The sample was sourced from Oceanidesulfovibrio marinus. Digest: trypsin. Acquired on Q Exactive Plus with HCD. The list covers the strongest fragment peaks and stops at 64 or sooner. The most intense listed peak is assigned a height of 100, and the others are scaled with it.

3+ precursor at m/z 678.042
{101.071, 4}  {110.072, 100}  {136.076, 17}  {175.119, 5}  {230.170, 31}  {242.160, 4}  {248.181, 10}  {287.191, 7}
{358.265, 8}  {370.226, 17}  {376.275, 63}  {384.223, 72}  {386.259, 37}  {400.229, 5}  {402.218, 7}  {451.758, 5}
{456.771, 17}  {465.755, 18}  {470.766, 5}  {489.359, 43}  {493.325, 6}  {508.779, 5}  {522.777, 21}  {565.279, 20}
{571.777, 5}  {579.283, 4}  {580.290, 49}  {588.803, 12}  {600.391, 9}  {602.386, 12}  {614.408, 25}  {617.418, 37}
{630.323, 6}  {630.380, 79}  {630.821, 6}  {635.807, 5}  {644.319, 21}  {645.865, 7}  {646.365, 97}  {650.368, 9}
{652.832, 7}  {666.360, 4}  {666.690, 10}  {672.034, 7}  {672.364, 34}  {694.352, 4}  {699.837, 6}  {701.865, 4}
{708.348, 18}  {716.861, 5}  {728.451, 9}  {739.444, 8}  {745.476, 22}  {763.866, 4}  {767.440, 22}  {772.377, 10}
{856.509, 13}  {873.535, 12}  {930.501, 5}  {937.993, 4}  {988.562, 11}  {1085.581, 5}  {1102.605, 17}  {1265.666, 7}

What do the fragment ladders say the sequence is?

The neutral mass calculated from the precursor m/z 678.042 and charge 3+ is 2031.104 Da.

We read the y series from the C-terminus, starting from water plus a proton (19.018):
y1 376.275: +357.257 = K(+229.16)
y2 489.359: +113.084 = L/I
y3 617.418: +128.059 = Q
y4 745.476: +128.058 = Q
y5 873.535: +128.059 = Q
y6 988.562: +115.027 = D
y7 1102.605: +114.043 = N
y8 1265.666: +163.061 = Y
From the final y ion to the whole peptide (MH+): 766.45 = an unresolved gap

b series (read from the N-terminus; start 1.007, a proton):
b1 287.191: +286.184 = G with the terminal +229.16
b2 386.259: +99.068 = V
b4 630.380: +244.121 = possibly F + P, or L/I + M (order not shown)
b5 767.440: +137.060 = H
b6 930.501: +163.061 = Y

Reading, N- to C-terminus: [TMT6plex]-GV[gap 244.121]HYNDQQQLK[TMT6plex] (unresolved stretches are given as masses). Read L as L or I.

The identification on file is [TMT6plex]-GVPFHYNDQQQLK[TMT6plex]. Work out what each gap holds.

244.121: PF, 244.121 by calculation
The peptide's calculated mass is 2031.094 Da.

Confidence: 99%
Ions assigned:
ion	m/z
y1	376.275
y2	489.359
y3	617.418
y4	745.476
y5	873.535
y6	988.562
y7	1102.605
y8	1265.666
y9^2	701.865
b1	287.191
b2	386.259
b4	630.380
b5	767.440
b5^2	384.223
b6	930.501
b6^2	465.755
b7^2	522.777
b8^2	580.290
b9^2	644.319
b10^2	708.348
b11^2	772.377
y3-17	600.391
y4-17	728.451
y5-17	856.509
y7-17	1085.581
b8-17^2	571.777
b9-17^2	635.807
b10-17^2	699.837
b11-17^2	763.866
a2	358.265
a4	602.386
a5	739.444
precursor-18^3	672.034
precursor-17^3	672.364
immonium Q	101.071
immonium H	110.072
immonium Y	136.076
intact tag	230.170